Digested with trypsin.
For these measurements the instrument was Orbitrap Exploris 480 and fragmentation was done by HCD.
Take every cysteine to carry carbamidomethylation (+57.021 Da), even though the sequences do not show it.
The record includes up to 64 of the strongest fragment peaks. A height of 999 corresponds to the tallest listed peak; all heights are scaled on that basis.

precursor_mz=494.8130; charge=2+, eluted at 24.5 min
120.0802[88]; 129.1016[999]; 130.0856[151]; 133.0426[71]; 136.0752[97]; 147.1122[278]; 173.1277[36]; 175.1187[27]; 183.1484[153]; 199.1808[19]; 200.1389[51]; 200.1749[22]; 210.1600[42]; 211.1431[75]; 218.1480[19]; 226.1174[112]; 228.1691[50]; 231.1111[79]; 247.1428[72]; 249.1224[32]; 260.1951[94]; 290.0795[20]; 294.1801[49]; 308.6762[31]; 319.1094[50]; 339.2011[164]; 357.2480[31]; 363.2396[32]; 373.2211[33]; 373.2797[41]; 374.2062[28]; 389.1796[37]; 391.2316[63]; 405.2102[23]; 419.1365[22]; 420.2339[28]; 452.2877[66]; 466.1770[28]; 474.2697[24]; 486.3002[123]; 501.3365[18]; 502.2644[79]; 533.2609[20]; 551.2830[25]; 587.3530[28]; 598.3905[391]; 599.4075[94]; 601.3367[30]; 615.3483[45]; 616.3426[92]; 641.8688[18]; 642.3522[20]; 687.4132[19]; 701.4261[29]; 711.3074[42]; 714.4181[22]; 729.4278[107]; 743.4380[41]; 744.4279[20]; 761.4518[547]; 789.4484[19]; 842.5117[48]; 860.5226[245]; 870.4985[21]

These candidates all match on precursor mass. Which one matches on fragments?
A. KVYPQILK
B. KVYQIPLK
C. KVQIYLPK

A
b and y ions matched in the spectrum: 13 for A, 10 for B and 6 for C.

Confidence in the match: 99%
Interpreted peaks: 129.1016 y(1)-H2O, 130.0856 y(1)-NH3, 136.0752 Imm-Y, 147.1122 y(1), 200.1749 a(2), 210.1600 b(2)-H2O, 211.1431 b(2)-NH3, 226.1174 PQ internal, 228.1691 b(2), 260.1951 y(2), 308.6762 b(5)++, 339.2011 PQI internal, 363.2396 a(3), 373.2211 b(3)-H2O, 373.2797 y(3), 374.2062 b(3)-NH3, 389.1796 YPQ internal, 391.2316 b(3), 452.2877 PQIL internal, 486.3002 p-NH3++, 501.3365 y(4), 502.2644 YPQI internal, 598.3905 y(5), 616.3426 b(5), 729.4278 b(6), 744.4279 y(6)-NH3, 761.4518 y(6), 842.5117 b(7), 860.5226 y(7)